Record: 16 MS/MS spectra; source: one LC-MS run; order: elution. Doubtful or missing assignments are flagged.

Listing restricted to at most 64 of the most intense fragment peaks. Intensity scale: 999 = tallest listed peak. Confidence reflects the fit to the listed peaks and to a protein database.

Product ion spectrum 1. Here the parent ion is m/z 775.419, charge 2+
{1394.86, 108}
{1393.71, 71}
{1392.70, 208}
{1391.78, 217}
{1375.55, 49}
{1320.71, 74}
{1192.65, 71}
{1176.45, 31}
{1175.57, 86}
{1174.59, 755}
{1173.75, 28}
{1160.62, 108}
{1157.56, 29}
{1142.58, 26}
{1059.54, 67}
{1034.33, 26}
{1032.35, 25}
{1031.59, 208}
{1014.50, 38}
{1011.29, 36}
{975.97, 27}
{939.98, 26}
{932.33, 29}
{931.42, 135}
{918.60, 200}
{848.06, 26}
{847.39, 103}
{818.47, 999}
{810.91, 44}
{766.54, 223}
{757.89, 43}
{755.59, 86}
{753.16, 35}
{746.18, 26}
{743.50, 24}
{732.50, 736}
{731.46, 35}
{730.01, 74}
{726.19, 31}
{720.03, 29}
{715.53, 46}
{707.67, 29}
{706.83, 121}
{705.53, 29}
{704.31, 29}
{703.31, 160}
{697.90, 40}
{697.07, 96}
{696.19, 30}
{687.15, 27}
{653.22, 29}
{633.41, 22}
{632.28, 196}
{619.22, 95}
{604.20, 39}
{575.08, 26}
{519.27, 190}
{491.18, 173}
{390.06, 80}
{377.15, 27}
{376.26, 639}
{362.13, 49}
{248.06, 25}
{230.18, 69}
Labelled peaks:
* 376.26 = y1 +K(tmt)
* 619.22 = y3 +QD
* 732.50 = y4 +L
* 847.39 = y5 +D
* 918.60 = y6 +A
* 1031.59 = y7 +L
* 1160.62 = y8 +E
* 390.06 = b1 +(tmt)-C(cam)
* 519.27 = b2 +E
* 632.28 = b3 +L
* 703.31 = b4 +A
* 818.47 = b5 +D
* 931.42 = b6 +L
* 1059.54 = b7 +Q
* 1174.59 = b8 +D
* 1014.50 = y7-17
* 1142.58 = y8-18
* 1157.56 = b8-17
* 362.13 = a1
* 491.18 = a2
* 766.54 = prec-18^2
* 377.15 = y1+i
* 633.41 = b3+i
* 704.31 = b4+i
* 932.33 = b6+i
* 1175.57 = b8+i
Candidate: (tmt)-C(cam)ELADLQDK(tmt) (firm)
Species: Homo sapiens | Neutral mass: 1548.823 Da

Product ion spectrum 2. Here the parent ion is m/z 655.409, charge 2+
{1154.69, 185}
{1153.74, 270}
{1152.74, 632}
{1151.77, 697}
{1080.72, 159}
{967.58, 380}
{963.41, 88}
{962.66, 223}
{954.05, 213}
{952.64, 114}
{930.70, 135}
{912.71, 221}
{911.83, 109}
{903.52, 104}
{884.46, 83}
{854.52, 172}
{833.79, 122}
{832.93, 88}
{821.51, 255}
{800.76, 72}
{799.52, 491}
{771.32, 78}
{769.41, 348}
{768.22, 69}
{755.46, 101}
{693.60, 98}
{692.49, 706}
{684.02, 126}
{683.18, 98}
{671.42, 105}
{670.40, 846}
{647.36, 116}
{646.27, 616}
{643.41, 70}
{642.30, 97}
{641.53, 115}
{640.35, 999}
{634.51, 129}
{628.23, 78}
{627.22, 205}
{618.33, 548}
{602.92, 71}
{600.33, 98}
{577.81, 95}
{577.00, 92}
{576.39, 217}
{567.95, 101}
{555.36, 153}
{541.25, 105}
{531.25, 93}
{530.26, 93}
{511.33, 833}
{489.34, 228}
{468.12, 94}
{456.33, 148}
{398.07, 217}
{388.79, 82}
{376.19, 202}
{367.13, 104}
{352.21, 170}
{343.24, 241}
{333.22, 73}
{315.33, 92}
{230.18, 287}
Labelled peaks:
* 376.19 = y1 +K(tmt)
* 489.34 = y2 +L
* 640.35 = y3 +E(na)
* 755.46 = y4 +D
* 854.52 = y5 +V
* 967.58 = y6 +I
* 343.24 = b1 +(tmt)-I
* 456.33 = b2 +I
* 555.36 = b3 +V
* 670.40 = b4 +D
* 821.51 = b5 +E(na)
* 315.33 = a1
* 646.27 = prec-18^2
* 641.53 = y3+i
* 671.42 = b4+i
Candidate: (tmt)-IIVDELK(tmt) + a sodium ion in place of a proton (+21.982 Da) (site open) (good)
Species: Homo sapiens | Neutral mass: 1308.803 Da

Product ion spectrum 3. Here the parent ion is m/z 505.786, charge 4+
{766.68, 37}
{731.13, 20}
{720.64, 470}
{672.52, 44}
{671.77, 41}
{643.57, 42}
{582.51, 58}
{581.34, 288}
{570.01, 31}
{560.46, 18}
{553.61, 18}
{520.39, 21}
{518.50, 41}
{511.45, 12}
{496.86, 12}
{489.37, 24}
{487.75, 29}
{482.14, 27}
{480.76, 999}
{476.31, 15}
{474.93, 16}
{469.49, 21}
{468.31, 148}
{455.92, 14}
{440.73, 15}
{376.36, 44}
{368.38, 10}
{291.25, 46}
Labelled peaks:
* 376.36 = y1 +K(tmt)
* 489.37 = y2 +L
* 560.46 = y3 +A
* 520.39 = y7^2
* 570.01 = y8^2 +V
* 643.57 = y9^2 +F
* 720.64 = y11^2 +PG
* 468.31 = b2 +(tmt)-TH
* 581.34 = b3 +L
* 291.25 = b3^2
* 731.13 = b11^2
* 469.49 = b2+i
* 582.51 = b3+i
Candidate: (tmt)-THLPGFVEQAEALK(tmt) plus a sodium ion in place of a proton (+21.982 Da), site not determined (good)
Species: Homo sapiens | Neutral mass: 2019.115 Da

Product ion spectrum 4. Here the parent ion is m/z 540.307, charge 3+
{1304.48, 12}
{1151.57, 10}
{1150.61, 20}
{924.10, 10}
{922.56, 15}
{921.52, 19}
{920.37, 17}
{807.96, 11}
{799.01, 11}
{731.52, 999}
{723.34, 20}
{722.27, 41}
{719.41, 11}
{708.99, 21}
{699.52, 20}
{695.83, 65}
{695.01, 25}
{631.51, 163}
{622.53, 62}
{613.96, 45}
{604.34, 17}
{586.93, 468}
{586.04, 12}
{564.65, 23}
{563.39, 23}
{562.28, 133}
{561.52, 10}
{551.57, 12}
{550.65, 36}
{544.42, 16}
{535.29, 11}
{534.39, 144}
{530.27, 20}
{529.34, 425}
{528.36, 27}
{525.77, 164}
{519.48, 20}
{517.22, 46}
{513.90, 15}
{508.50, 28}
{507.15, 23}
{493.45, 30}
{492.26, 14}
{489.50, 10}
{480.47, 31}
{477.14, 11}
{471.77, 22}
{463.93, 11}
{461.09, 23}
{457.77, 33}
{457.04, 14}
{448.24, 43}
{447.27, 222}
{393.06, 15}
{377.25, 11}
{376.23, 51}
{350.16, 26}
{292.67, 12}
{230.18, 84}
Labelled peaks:
* 376.23 = y1 +K(tmt)
* 447.27 = y2 +A
* 562.28 = y3 +D
* 699.52 = y4 +D(na)
* 350.16 = y4^2
* 564.65 = y8^2
* 461.09 = b6^2
* 529.34 = b7^2 +D(na)
* 586.93 = b8^2 +D
* 622.53 = b9^2 +A
* 534.39 = prec-18^3
* 377.25 = y1+i
* 448.24 = y2+i
* 563.39 = y3+i
Candidate: (tmt)-YVTTILDDAK(tmt) + a sodium ion in place of a proton (+21.982 Da) (site open) (tentative)
Neutral mass: 1617.899 Da

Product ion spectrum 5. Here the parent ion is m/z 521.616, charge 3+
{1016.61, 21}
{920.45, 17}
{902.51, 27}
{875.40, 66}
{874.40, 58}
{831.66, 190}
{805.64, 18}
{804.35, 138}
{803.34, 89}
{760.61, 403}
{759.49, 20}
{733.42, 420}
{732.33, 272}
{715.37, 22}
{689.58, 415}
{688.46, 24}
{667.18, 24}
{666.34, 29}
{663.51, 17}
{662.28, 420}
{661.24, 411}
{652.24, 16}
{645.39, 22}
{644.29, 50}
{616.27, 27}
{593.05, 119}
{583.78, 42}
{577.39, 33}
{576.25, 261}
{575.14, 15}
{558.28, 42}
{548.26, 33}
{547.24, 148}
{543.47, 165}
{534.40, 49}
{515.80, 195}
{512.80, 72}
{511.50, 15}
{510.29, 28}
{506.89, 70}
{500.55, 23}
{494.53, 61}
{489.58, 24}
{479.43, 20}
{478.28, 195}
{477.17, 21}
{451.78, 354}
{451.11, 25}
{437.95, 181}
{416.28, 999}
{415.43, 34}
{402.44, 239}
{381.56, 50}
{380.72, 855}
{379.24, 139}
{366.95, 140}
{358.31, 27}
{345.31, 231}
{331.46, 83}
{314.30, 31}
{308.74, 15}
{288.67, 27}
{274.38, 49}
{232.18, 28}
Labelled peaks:
* 232.18 = y2 +GR
* 379.24 = y3 +F
* 478.28 = y4 +V
* 547.24 = y5 +S(-h2o)
* 661.24 = y6 +N
* 331.46 = y6^2
* 732.33 = y7 +A
* 366.95 = y7^2
* 803.34 = y8 +A
* 402.44 = y8^2
* 874.40 = y9 +A
* 437.95 = y9^2
* 494.53 = y10^2 +L
* 477.17 = b2 +(tmt)-C(cam)S
* 576.25 = b3 +V
* 689.58 = b4 +L
* 345.31 = b4^2
* 760.61 = b5 +A
* 380.72 = b5^2
* 831.66 = b6 +A
* 416.28 = b6^2
* 902.51 = b7 +A
* 451.78 = b7^2
* 1016.61 = b8 +N
* 543.47 = b9^2 +S(-h2o)
* 593.05 = b10^2 +V
* 666.34 = b11^2 +F
* 558.28 = b3-18
* 515.80 = prec-18^3
* 479.43 = y4+i
* 577.39 = b3+i
Candidate: (tmt)-C(cam)SVLAAANS(-h2o)VFGR (good)
Species: Homo sapiens | Neutral mass: 1561.826 Da

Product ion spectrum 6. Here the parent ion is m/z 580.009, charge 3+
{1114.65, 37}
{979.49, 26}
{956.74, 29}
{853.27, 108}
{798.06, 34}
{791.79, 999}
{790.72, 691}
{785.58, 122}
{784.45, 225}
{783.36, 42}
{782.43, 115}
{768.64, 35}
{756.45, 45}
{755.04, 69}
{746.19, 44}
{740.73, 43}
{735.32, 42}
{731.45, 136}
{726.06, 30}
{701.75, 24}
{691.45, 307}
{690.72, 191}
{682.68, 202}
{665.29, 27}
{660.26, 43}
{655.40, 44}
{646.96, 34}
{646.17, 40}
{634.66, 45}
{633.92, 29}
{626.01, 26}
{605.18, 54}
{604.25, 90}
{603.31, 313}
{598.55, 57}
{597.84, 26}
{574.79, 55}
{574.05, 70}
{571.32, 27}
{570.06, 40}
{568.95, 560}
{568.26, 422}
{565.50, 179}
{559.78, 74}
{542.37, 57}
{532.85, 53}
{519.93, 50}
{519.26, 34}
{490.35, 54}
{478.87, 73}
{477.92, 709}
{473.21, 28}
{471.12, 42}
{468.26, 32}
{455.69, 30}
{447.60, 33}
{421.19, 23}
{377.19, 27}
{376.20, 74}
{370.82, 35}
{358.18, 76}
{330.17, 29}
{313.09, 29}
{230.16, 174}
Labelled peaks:
* 376.20 = y1 +K(tmt)
* 490.35 = y2 +N
* 603.31 = y3 +I
* 853.27 = y5 +ID(na)
* 477.92 = y6^2 +T
* 690.72 = y10^2
* 655.40 = b4
* 784.45 = b5 +E
* 568.26 = b8^2 +TID(na)
* 473.21 = y2-17
* 330.17 = a1
* 377.19 = y1+i
* 604.25 = y3+i
* 785.58 = b5+i
Candidate: (tmt)-QLALETIDINK(tmt) with a sodium ion in place of a proton (+21.982 Da) (unlocalised) (good)
Species: Homo sapiens | Neutral mass: 1737.005 Da

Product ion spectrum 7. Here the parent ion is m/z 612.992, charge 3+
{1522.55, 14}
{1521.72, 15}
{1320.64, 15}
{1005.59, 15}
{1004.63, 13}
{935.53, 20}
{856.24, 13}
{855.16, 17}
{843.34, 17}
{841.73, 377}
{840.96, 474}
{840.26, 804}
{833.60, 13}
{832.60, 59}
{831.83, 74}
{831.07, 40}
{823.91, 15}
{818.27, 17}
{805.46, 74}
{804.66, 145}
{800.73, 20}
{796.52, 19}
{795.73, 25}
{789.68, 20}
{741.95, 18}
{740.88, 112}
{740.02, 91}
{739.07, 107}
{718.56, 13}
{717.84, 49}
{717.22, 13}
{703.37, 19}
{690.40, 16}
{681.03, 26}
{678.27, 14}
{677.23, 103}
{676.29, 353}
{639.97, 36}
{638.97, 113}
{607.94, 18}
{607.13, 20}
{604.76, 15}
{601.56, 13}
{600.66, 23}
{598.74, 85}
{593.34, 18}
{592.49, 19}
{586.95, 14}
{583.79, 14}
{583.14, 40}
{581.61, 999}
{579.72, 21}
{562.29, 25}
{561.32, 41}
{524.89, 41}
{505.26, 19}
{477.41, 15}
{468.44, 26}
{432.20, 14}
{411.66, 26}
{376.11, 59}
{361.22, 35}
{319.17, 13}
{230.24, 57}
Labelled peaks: none
Candidate: unknown
Neutral mass: 1835.954 Da

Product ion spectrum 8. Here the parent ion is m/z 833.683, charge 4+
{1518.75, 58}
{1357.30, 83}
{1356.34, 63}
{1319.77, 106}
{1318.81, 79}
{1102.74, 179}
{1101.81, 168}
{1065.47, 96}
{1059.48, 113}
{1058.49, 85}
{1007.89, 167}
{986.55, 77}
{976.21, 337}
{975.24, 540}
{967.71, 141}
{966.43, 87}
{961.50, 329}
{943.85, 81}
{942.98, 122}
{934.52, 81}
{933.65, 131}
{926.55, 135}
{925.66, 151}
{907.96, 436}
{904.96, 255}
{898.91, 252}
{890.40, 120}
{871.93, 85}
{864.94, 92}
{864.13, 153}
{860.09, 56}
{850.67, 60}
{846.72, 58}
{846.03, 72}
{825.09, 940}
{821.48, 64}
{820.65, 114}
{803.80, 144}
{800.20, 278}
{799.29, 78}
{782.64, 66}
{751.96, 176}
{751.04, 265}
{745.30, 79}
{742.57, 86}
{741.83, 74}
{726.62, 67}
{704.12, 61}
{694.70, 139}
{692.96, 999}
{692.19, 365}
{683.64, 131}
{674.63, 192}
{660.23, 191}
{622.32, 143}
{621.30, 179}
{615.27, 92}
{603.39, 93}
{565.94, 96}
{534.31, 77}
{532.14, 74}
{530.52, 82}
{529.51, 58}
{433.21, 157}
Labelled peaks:
* 433.21 = y2 +GK(tmt)
* 534.31 = y3 +T
* 621.30 = y4 +S
* 565.94 = y9^2
* 741.83 = y12^2 +VPR
* 799.29 = y13^2 +D
* 864.13 = y14^2 +E
* 907.96 = y15^2 +S
* 1007.89 = y17^2 +SI
* 1058.49 = b8
* 1318.81 = b10 +FL
* 1518.75 = b12 +SI
* 803.80 = b13^2 +S
* 925.66 = b15^2 +ED
* 975.24 = b16^2 +V
* 1101.81 = b18^2 +PR
* 1356.34 = b23^2
* 603.39 = y4-18 or b9^2
Candidate: (tmt)-GQDGLQN(deam)DFLSISEDVPRPPDTVSTGK(tmt) (fair); or (tmt)-GQDGLQ(deam)NDFLSISEDVPRPPDTVSTGK(tmt) (speculative); or (tmt)-GQ(deam)DGLQNDFLSISEDVPRPPDTVSTGK(tmt) (speculative)
Species: Homo sapiens | Neutral mass: 3330.703 Da

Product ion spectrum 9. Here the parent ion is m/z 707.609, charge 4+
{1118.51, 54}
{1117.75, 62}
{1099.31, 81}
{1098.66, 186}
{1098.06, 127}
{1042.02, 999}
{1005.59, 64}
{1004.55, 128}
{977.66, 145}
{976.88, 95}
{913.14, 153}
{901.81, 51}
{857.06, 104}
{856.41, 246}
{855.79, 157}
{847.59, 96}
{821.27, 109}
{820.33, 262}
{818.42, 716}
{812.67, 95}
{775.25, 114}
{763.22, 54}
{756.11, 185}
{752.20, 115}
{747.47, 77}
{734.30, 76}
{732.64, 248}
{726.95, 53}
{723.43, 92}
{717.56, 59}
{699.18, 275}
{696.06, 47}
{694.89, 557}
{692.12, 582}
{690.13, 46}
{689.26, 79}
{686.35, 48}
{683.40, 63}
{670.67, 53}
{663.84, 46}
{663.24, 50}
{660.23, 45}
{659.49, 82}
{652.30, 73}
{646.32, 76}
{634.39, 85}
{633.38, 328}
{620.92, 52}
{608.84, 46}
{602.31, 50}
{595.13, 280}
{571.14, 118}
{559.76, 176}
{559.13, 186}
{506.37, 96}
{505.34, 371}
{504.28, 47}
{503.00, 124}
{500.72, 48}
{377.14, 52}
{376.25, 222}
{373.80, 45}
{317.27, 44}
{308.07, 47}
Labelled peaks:
* 376.25 = y1 +K(tmt)
* 505.34 = y2 +E
* 633.38 = y3 +Q
* 317.27 = y3^2
* 373.80 = y4^2 +I
* 692.12 = y9^2
* 756.11 = y10^2 +Q
* 820.33 = y11^2 +E
* 856.41 = y12^2 +A
* 602.31 = b3 +(tmt)-C(cam)IV
* 689.26 = b4 +S
* 818.42 = b5 +E
* 1004.55 = b6 +W
* 659.49 = b9^2 +IAE
* 723.43 = b10^2 +Q
* 752.20 = b11^2 +G
* 1098.06 = b16^2
* 377.14 = y1+i
* 506.37 = y2+i
* 634.39 = y3+i
* 690.13 = b4+i
Candidate: (tmt)-C(cam)IVSEWIAEQGNWQEIQEK(tmt) plus a sodium ion in place of a proton (+21.982 Da), site not determined (good)
Species: Homo sapiens | Neutral mass: 2826.407 Da

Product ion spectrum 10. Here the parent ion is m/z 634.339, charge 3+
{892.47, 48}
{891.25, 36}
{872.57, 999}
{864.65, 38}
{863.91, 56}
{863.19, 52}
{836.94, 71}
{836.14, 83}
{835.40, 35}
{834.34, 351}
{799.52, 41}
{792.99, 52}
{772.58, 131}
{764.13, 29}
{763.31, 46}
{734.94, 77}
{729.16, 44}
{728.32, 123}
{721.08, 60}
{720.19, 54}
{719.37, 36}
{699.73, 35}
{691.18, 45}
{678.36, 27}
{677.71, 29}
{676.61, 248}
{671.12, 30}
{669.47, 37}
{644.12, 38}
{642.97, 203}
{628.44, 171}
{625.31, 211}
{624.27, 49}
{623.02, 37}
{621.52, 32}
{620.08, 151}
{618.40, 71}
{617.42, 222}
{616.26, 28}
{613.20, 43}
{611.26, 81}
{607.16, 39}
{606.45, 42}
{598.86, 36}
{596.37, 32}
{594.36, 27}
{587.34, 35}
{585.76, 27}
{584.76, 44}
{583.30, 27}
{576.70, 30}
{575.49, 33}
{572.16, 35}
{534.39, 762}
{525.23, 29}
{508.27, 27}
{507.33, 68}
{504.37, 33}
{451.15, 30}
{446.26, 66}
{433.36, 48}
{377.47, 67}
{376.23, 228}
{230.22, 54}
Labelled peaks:
* 376.23 = y1 +K(tmt)
* 504.37 = y2 +Q
* 617.42 = y3 +L
* 534.39 = y7^2
* 728.32 = y10^2 +WSD
* 446.26 = b2 +(tmt)-SE
* 719.37 = b4 +WS
* 834.34 = b5 +D
* 642.97 = b9^2
* 628.44 = prec-18^3
* 618.40 = y3+i
* 835.40 = b5+i
Candidate: (tmt)-SEWSDLLSDLQK(tmt) + a sodium ion in place of a proton (+21.982 Da) (site open) (good)
Species: Homo sapiens | Neutral mass: 1899.995 Da

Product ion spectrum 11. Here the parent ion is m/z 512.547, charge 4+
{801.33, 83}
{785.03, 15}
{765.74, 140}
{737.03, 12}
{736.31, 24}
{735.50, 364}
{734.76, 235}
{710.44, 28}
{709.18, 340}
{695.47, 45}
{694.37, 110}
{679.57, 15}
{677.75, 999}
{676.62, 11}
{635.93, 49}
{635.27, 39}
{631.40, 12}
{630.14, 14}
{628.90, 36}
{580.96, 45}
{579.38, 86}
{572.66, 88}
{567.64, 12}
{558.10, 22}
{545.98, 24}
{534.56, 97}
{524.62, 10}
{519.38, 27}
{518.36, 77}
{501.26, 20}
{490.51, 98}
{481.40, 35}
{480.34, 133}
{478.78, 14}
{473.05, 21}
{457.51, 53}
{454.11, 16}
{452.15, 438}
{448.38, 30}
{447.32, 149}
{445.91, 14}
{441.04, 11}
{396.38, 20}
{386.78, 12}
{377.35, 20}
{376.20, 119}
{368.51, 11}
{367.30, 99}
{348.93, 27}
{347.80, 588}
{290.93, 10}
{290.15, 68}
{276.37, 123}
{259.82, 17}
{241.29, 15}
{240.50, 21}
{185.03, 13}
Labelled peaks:
* 376.20 = y1 +K(tmt)
* 447.32 = y2 +A
* 518.36 = y3 +A
* 572.66 = y8^2
* 628.90 = y9^2 +I
* 677.75 = y10^2 +P
* 734.76 = y11^2 +D
* 367.30 = b1 +(tmt)-H
* 480.34 = b2 +L
* 579.38 = b3 +V
* 290.15 = b3^2
* 694.37 = b4 +D
* 347.80 = b4^2
* 396.38 = b5^2 +P
* 635.27 = b9^2
* 709.18 = b10^2 +F
* 765.74 = b11^2 +L
* 801.33 = b12^2 +A
* 377.35 = y1+i
* 448.38 = y2+i
* 481.40 = b2+i
* 519.38 = y3+i
* 695.47 = b4+i
Candidate: (tmt)-HLVDPIDDLFLAAK(tmt) + a sodium ion in place of a proton (+21.982 Da) (site open) (good)
Species: Homo sapiens | Neutral mass: 2046.159 Da

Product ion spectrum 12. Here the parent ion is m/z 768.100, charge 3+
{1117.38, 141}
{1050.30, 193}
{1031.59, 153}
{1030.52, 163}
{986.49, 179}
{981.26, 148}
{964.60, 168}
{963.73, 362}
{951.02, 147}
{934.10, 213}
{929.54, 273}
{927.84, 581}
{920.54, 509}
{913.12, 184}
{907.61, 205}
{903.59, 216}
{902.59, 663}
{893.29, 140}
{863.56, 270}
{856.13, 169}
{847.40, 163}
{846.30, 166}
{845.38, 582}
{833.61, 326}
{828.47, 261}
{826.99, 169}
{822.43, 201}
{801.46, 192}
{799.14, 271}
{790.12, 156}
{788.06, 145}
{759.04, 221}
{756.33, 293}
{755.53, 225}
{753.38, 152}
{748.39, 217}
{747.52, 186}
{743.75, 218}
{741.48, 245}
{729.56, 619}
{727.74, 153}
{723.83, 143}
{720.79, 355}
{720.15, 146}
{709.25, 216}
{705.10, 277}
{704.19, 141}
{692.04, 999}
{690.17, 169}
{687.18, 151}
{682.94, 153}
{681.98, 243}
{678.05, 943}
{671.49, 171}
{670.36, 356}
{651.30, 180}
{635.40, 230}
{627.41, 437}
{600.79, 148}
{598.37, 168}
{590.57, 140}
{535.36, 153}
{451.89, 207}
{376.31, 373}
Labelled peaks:
* 376.31 = y1 +K(tmt)
* 651.30 = y3 +FQ
* 863.56 = y5 +PD
* 920.54 = y6 +G
* 986.49 = y16^2
* 929.54 = b6
* 1030.52 = b7 +T
* 600.79 = b9^2 +GL
* 635.40 = b10^2 +S(-h2o)
* 692.04 = b11^2 +I
* 720.79 = b12^2 +G
* 741.48 = b4-18
Candidate: (tmt)-TWIEGLTGLS(-h2o)IGPDFQK(tmt) (tentative); or (tmt)-TWIEGLTGLSIGPD(-h2o)FQK(tmt) (speculative); or (tmt)-TWIEGLT(-h2o)GLSIGPDFQK(tmt) (speculative)
Species: Homo sapiens | Neutral mass: 2301.278 Da

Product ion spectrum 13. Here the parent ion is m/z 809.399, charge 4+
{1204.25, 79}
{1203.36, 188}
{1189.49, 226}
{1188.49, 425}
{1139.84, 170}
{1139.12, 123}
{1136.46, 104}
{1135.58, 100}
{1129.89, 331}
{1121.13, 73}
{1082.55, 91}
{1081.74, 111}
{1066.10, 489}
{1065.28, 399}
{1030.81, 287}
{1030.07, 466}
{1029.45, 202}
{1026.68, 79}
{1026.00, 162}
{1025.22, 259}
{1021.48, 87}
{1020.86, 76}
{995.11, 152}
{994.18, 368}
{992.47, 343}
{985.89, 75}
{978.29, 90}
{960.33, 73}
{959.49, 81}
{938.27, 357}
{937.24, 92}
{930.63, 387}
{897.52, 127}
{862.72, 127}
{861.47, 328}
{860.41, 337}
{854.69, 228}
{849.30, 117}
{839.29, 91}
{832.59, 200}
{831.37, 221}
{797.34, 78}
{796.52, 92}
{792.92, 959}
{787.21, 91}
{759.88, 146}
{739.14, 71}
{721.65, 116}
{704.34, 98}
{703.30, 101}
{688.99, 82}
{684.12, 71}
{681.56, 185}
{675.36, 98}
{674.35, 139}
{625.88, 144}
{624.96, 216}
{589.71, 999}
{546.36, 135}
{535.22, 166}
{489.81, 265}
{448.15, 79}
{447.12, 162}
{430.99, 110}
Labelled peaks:
* 447.12 = y4
* 546.36 = y5 +V
* 674.35 = y6 +Q
* 860.41 = y7 +W
* 430.99 = y7^2
* 959.49 = y8 +V
* 994.18 = y16^2
* 1029.45 = y17^2 +A
* 1065.28 = y18^2 +A
* 535.22 = b3 +(tmt)-GFT
* 703.30 = b5 +PA
* 831.37 = b6 +Q
* 739.14 = b12^2
* 1025.22 = b16^2
* 1081.74 = b17^2 +L
* 1188.49 = b19^2 +NV
Candidate: (tmt)-GFTPAQFQAALDEYEELNVWQVNASR and a sodium ion in place of a proton (+21.982 Da), position not fixed by the fragments (good)
Species: Homo sapiens | Neutral mass: 3233.567 Da

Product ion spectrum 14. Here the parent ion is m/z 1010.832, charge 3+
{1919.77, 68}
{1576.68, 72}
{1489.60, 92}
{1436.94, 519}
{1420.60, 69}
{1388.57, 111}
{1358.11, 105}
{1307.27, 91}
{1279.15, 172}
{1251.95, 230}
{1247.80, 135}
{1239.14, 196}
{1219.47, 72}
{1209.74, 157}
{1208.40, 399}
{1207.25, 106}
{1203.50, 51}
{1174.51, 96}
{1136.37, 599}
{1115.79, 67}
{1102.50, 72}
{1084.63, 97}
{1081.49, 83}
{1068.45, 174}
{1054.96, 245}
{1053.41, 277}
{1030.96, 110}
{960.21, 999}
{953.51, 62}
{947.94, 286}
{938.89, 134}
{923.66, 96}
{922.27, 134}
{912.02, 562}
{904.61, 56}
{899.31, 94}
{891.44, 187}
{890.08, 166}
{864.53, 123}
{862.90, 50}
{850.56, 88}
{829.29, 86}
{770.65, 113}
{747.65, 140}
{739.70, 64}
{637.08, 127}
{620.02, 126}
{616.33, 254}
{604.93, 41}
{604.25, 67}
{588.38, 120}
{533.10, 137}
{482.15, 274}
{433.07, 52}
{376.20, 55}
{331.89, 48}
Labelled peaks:
* 433.07 = y5^2
* 922.27 = y6 +G
* 1136.37 = y8 +LT
* 1388.57 = y10 +D(na)D
* 1489.60 = y11 +T
* 1576.68 = y12 +S
* 862.90 = y13^2 +F
* 912.02 = y14^2 +V
* 1084.63 = y17^2 +VMD
* 1358.11 = y23^2
* 1208.40 = b10
* 1307.27 = b11 +V
* 890.08 = b15^2
* 947.94 = b16^2 +D
* 1054.96 = b18^2 +LT
* 1919.77 = y15-18
* 960.21 = y15-18^2
* 938.89 = b16-18^2
Candidate: (tmt)-SSAGAMEVMDVFSTDDLTGFLQTK(tmt), carrying a sodium ion in place of a proton (+21.982 Da) at an undetermined site (good)
Species: Homo sapiens | Neutral mass: 3029.474 Da

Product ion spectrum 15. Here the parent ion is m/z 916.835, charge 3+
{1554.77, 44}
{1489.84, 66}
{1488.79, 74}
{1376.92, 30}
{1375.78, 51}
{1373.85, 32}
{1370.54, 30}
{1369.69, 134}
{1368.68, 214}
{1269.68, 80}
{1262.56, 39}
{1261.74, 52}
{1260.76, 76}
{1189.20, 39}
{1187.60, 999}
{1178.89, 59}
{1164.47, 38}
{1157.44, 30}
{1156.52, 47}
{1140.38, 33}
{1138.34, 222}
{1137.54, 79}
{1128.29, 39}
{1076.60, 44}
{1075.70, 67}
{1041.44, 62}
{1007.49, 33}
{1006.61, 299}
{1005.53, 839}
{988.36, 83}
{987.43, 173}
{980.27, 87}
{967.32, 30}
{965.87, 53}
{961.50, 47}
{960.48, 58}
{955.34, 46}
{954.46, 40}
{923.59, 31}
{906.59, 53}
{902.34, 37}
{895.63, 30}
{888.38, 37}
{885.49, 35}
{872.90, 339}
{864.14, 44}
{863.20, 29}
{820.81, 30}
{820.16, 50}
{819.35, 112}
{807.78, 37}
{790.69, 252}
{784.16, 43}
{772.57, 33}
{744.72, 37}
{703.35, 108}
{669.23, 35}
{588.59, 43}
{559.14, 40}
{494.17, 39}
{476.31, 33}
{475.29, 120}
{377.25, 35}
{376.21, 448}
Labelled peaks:
* 376.21 = y1 +K(tmt)
* 475.29 = y2 +V
* 588.59 = y3 +L
* 703.35 = y4 +D
* 790.69 = y5 +S
* 960.48 = y7 +GI
* 1075.70 = y8 +N(deam)
* 1260.76 = y10 +GQ
* 1373.85 = y11 +L
* 872.90 = y14^2 +PC(cam)I
* 559.14 = b3 +(tmt)-DDV
* 819.35 = b5 +FL
* 906.59 = b6 +S
* 1005.53 = b7 +V
* 1375.78 = b10 +PC(cam)I
* 1488.79 = b11 +L
* 923.59 = b15^2
* 980.27 = b16^2 +I
* 1137.54 = b19^2 +SDL
* 1187.60 = b20^2 +V
* 885.49 = y6-18
* 888.38 = b6-18
* 987.43 = b7-18
* 377.25 = y1+i
* 476.31 = y2+i
* 820.16 = b5+i
* 988.36 = b7-18+i
* 1006.61 = b7+i
* 1076.60 = y8+i
* 1261.74 = y10+i
* 1376.92 = b10+i
* 1489.84 = b11+i
Candidate: (tmt)-DDVFLSVPC(cam)ILGQN(deam)GISDLVK(tmt) (firm)
Species: Homo sapiens | Neutral mass: 2747.483 Da

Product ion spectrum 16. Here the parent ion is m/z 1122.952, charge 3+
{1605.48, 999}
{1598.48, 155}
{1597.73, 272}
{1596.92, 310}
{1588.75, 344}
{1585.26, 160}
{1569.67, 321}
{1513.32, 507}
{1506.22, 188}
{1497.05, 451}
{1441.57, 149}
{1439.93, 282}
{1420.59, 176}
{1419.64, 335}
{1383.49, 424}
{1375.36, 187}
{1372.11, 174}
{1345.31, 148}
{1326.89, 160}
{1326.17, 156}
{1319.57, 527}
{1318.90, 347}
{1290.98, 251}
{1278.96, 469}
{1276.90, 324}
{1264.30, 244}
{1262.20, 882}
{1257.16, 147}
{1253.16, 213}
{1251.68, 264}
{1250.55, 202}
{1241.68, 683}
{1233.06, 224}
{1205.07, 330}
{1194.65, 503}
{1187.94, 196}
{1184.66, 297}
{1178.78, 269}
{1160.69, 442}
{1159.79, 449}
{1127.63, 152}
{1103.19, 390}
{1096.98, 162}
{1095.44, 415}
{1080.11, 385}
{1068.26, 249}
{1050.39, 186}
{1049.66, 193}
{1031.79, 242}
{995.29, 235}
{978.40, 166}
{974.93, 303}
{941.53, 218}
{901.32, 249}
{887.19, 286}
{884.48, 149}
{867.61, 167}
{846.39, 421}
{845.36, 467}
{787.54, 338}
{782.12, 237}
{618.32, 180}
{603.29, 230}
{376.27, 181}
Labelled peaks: none
Candidate: unknown
Neutral mass: 3365.834 Da

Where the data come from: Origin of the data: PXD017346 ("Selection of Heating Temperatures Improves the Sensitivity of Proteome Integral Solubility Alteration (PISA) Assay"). Species sampled: Homo sapiens. Sample details: material: cell line lysate. Cleavage enzyme: trypsin. The measurements used Orbitrap Fusion as the mass spectrometer and CID for fragmentation. Fragment tolerance: 0.5 m/z.